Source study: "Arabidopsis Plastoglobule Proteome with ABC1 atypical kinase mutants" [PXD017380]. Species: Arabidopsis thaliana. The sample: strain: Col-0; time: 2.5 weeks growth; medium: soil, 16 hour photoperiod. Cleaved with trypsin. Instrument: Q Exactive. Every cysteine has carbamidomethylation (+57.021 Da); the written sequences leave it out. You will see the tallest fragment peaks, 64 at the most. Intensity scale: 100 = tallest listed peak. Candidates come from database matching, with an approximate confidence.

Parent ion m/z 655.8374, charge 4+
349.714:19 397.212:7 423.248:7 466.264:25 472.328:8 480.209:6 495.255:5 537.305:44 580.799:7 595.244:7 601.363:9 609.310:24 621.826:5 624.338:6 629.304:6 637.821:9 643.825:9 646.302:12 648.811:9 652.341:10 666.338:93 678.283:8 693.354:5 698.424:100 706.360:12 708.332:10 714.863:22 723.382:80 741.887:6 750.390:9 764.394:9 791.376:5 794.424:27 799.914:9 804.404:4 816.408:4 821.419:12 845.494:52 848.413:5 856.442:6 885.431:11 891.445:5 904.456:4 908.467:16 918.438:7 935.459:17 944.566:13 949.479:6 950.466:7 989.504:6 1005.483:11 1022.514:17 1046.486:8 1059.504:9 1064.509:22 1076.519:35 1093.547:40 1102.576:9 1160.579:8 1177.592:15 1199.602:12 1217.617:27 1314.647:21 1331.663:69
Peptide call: GPLENLLDHLDNPVANNAWAFATK, probability 99%
Mods: none
Theoretical neutral mass: 2619.3082 Da
Precursor error: +4.7 ppm
Share of listed intensity explained: 59%
Bonds covered: 14 of 23
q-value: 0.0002
Protein match: Chlorophyll a-b binding protein 3, chloroplastic (LHCB3, Q9S7M0)
Protein positions: 237-260
Measured neutral mass: 2619.320 Da
Order not fixed by the main ion series: G1-E4, N5-L6, L7-H9, F21-K24
Fragment matches:
397.212 → b4
466.264 → y4
495.255 → b9^2
537.305 → y5
609.310 → b11^2
624.338 → b6
666.338 → b12^2
693.354 → y13-18^2
706.360 → y6-17
714.863 → b13^2
723.382 → y6
764.394 → b14^2
794.424 → y7
799.914 → b15^2
816.408 → y15^2
848.413 → b16-17^2
891.445 → y8-17
908.467 → y8
949.479 → b18^2
989.504 → b9
1005.483 → y9-17
1022.514 → y9
1076.519 → y10-17
1093.547 → y10
1102.576 → b10
1199.602 → b11-18
1217.617 → b11
1314.647 → b12-17
1331.663 → b12